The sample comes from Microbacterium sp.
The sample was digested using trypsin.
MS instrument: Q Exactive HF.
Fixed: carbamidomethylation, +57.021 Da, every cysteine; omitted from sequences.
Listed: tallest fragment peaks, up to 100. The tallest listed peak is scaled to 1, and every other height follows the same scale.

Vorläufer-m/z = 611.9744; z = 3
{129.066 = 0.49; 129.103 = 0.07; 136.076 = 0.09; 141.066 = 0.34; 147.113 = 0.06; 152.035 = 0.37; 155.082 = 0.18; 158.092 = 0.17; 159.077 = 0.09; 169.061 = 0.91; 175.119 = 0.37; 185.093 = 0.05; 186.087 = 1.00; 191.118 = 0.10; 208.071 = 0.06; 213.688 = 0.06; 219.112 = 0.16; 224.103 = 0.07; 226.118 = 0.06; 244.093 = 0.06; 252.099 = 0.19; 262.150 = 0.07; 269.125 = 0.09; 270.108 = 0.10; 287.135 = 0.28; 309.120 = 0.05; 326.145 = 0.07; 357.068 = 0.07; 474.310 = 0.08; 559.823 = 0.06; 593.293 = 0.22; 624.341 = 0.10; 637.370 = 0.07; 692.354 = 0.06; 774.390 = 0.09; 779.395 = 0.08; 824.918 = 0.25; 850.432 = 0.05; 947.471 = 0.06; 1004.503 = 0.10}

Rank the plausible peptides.
GQTGQDEPVREYVLSR 99%

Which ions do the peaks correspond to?
| m/z | ion |
|---|---|
| 175.12 | y1 |
| 262.15 | y2 |
| 474.31 | y4 |
| 637.37 | y5 |
| 559.82 | y9^2+ |
| 624.34 | y10^2+ |
| 774.39 | y13^2+ |
| 824.92 | y14^2+ |
| 186.09 | b2 |
| 287.14 | b3 |
| 169.06 | b2-NH3 |
| 269.13 | b3-H2O |
| 270.11 | b3-NH3 |
| 326.15 | b4-H2O |
| 158.09 | a2 |
| 141.07 | int(TG-H2O) |
| 159.08 | int(TG) |
| 244.09 | int(QD) |
| 136.08 | Imm-Y |